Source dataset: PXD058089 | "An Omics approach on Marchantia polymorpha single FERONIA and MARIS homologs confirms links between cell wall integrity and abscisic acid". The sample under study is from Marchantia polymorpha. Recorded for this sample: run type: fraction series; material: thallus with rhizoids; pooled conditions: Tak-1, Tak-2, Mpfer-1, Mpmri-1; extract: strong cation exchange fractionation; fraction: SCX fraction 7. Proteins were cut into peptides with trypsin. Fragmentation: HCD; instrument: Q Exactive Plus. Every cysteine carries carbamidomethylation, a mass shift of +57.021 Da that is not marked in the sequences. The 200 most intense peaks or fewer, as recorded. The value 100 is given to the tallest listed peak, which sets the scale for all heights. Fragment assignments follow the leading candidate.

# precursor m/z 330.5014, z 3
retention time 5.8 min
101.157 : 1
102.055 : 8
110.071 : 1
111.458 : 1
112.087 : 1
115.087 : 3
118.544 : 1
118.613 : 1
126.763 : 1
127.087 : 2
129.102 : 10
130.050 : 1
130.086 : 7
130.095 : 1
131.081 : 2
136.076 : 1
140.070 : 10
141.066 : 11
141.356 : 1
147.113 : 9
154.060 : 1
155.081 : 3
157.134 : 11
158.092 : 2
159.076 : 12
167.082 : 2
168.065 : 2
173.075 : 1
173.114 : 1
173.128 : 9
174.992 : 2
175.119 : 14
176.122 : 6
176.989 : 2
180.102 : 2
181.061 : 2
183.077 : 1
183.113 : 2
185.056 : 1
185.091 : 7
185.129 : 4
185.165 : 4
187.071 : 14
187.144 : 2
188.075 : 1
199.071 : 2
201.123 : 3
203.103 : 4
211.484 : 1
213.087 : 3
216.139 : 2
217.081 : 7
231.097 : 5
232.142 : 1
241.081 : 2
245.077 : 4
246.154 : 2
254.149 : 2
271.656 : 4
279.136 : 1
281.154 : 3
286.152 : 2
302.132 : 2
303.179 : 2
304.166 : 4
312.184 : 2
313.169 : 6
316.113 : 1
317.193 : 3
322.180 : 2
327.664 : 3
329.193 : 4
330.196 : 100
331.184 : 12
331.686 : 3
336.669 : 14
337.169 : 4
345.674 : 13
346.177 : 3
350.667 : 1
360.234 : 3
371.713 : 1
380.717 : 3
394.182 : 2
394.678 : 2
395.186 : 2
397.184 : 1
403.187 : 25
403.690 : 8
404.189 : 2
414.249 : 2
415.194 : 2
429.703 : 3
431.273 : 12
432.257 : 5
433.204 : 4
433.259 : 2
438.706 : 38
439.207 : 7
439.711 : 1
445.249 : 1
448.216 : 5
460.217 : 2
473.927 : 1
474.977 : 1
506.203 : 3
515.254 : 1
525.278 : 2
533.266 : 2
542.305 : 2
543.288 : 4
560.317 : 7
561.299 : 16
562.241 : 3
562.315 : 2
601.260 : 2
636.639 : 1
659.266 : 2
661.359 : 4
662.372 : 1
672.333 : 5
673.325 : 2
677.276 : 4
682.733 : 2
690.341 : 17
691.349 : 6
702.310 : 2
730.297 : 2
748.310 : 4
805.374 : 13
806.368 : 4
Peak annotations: y1 +K at 147.11; y3 +RE at 432.26; y4 +E at 561.30; y4^2+ at 281.15; y5 +E at 690.34; y5^2+ at 345.67; y6 +D at 805.37; y6^2+ at 403.19; y7^2+ +A at 438.71; b2 +LA at 185.13; y1-H2O at 129.10; y1-NH3 at 130.09; y3-H2O at 414.25; y4-H2O at 543.29; y5-H2O at 672.33; y5-H2O^2+ at 336.67; y6-H2O^2+ at 394.18; y6-NH3^2+ at 394.68; y7-H2O^2+ at 429.70; a2 at 157.13; internal-AD-CO at 159.08; internal-AD at 187.07; internal-DE-CO at 217.08; internal-DE at 245.08; internal-ER at 286.15; internal-ADE at 316.11; internal-EER-H2O at 397.18; internal-EER at 415.19; Imm-E at 102.06; Imm-R-NH3 at 112.09; internal-AD 13C at 188.08; y5-H2O^2+ 13C at 337.17; y5^2+ 13C at 346.18; y6^2+ 13C at 403.69; y6^2+ 13C2 at 404.19; y3 13C at 433.26; y7^2+ 13C at 439.21; y7^2+ 13C2 at 439.71; y5 13C at 691.35
Suggested sequence: LADEEREK
P(correct): 99%
PTMs: none
Elemental formula: C40H68N12O17
Monoisotopic mass: 988.4825 Da
Mass error: -0.2 ppm
Explained intensity: 44%
Cleavages seen: 6 of 7
Source protein: STI1 domain-containing protein (AXG93_2953s1090, A0A176WLB3)
Organism: Marchantia polymorpha
Neutral mass: 988.482 Da
Order not fixed by the main ion series: R6-E7